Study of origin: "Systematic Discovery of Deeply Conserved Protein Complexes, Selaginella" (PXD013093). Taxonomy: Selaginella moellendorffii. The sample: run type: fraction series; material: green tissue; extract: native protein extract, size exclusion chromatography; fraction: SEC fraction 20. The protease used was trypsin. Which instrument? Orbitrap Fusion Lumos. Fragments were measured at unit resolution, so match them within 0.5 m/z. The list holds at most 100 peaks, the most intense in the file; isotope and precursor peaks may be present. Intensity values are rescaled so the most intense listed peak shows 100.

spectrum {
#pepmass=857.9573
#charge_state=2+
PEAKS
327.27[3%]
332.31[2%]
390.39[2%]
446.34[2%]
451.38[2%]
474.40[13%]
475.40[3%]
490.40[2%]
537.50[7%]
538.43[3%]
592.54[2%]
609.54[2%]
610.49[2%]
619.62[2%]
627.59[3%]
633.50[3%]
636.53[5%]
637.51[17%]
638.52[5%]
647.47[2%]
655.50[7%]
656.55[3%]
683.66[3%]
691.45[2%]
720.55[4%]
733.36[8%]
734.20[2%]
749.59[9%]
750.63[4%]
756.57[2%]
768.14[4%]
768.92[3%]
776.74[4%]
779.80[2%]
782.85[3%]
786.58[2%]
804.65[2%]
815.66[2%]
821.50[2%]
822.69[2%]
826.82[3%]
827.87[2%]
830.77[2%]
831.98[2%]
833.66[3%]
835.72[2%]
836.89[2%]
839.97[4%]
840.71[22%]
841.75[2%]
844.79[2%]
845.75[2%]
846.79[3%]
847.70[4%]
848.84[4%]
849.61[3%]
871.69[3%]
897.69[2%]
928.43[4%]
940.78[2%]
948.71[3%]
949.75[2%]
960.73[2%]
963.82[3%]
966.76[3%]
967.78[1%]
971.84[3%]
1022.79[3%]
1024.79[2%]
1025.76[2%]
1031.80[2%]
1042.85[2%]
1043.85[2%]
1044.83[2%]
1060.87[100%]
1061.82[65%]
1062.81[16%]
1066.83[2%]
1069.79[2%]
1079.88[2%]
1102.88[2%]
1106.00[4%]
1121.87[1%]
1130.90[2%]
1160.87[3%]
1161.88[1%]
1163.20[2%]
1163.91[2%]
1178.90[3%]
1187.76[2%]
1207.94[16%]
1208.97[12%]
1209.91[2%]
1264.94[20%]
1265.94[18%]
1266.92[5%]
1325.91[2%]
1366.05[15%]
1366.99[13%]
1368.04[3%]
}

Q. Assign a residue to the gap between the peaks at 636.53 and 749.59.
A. That is a gap of 113.06, so it matches leucine or isoleucine (L/I) (residue mass 113.08).

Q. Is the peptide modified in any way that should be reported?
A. No modifications to list.

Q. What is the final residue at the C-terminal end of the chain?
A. K, lysine.

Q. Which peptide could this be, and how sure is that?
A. YSVTGFPTILVFGADK - very high, 99%

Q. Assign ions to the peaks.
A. 1060.87 y10 | 1061.82 y10 iso1 | 1264.94 y12 | 1265.94 y12 iso1 | 637.51 b6-H2O | 1207.94 y11 | 1366.05 y13 | 1366.99 y13 iso1 | 1208.97 y11 iso1 | 749.59 y7 | 733.36 y14++ | 655.50 b6 | 537.50 y5 | 636.53 y6 | 750.63 y7 iso1 | 948.71 b9-H2O | 966.76 b9 | 627.59 a6 | 656.55 b6 iso1 | 538.43 y5 iso1 | 1160.87 b11-H2O | 1178.90 b11 | 963.82 y9 | 1043.85 y10-NH3 | 451.38 b4 | 949.75 b9-H2O iso1 | 619.62 y6-NH3 | 390.39 y4 | 1042.85 y10-H2O | 332.31 b3-H2O | 844.79 y8-H2O | 1079.88 b10 | 1044.83 y10-NH3 iso1 | 1325.91 b12 | 967.78 b9 iso1 | 1161.88 b11-H2O iso1

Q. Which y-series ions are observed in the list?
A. y4, y5, y6, y7, y9, y10, y11, y12, y13 and y14.

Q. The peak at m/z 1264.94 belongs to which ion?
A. Identity of m/z 1264.94: y12 - the last 12 residues (GFPTILVFGADK), charge 1+.

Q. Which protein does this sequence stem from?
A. Thioredoxin domain-containing protein (SELMODRAFT_232026, D8RQI9), residues 232 to 247 (shared; other genes: 1).